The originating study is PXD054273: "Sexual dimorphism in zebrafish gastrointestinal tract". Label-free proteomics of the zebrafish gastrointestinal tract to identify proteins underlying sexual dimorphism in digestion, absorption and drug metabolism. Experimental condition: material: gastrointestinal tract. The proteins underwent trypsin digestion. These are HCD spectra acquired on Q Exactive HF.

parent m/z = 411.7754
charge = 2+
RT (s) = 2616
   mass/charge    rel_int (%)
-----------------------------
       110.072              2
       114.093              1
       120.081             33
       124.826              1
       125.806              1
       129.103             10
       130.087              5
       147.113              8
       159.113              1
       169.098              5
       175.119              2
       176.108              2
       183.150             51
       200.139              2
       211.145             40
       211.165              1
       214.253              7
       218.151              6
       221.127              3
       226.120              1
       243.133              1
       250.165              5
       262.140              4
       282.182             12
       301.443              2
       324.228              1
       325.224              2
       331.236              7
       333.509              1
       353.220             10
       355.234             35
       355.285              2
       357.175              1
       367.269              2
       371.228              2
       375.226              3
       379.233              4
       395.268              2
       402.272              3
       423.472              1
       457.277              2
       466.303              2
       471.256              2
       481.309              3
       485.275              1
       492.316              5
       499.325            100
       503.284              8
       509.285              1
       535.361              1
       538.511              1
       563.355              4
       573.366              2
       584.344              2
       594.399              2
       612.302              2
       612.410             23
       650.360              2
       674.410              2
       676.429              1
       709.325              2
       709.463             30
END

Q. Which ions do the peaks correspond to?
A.
147.113: y1
218.151: y2
331.236: y3
402.272: y4
499.325: y5
250.165: y5++
612.410: y6
709.463: y7
355.234: y7++
211.145: b2
324.228: b3
492.316: b5
129.103: y1-H2O
130.087: y1-NH3
200.139: y2-H2O
183.150: a2
169.098: internal PA
282.182: internal LPA
353.220: internal PALA
379.233: internal PLPA
395.268: internal LPAL
563.355: internal PLPALA

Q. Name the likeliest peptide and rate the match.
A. LPLPALAK (very likely)

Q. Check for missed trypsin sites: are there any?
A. No, none.

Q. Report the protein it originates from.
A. Ubiquitin-protein ligase E3A (ube3a, Q5U398), residues 298 to 305.